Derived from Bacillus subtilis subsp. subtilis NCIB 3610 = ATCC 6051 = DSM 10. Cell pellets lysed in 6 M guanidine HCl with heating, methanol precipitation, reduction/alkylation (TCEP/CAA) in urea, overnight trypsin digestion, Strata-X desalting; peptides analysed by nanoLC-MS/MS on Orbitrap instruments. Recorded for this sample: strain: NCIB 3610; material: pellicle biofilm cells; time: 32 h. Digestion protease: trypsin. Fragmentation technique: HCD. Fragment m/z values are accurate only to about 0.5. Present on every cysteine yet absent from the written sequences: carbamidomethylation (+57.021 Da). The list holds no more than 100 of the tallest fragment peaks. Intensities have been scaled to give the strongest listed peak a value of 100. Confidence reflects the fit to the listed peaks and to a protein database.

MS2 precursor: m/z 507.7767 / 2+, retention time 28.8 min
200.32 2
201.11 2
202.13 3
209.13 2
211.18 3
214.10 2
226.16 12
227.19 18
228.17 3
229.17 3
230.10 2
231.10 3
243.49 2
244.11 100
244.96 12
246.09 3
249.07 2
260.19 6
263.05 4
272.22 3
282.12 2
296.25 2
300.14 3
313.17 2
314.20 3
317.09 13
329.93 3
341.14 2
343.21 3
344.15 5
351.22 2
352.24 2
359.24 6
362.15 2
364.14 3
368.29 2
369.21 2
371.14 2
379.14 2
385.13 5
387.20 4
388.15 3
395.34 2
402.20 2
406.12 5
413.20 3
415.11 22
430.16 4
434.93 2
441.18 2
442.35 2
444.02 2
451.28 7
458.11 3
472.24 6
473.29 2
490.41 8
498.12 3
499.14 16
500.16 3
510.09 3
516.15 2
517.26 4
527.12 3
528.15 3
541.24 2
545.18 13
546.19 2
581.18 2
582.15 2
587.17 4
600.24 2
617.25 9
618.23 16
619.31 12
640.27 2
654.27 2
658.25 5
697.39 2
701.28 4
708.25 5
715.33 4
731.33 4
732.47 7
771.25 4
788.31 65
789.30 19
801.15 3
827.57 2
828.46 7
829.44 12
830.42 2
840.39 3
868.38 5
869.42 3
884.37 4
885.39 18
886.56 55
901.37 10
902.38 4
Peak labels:
209.13 → b2-18
226.16 → y2-18
227.19 → b2
244.11 → y2
314.20 → b3
341.14 → y3-18
359.24 → y3
472.24 → y4
473.29 → y4 M+1
587.17 → y5
701.28 → y6
788.31 → y7
789.30 → y7 M+1
868.38 → b8
869.42 → b8 M+1
884.37 → y8-17
901.37 → y8
902.38 → y8 M+1
Call: LISNDLDPK [0.99]
Precursor mass error: -0.5 ppm
Intensity explained: 39%
Bonds covered: 8 of 8
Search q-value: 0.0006
Source protein: Sporulation delaying protein C (sdpC, O34344)
Location: 57-65
Organism: Bacillus subtilis
Residues whose order the peaks leave open: none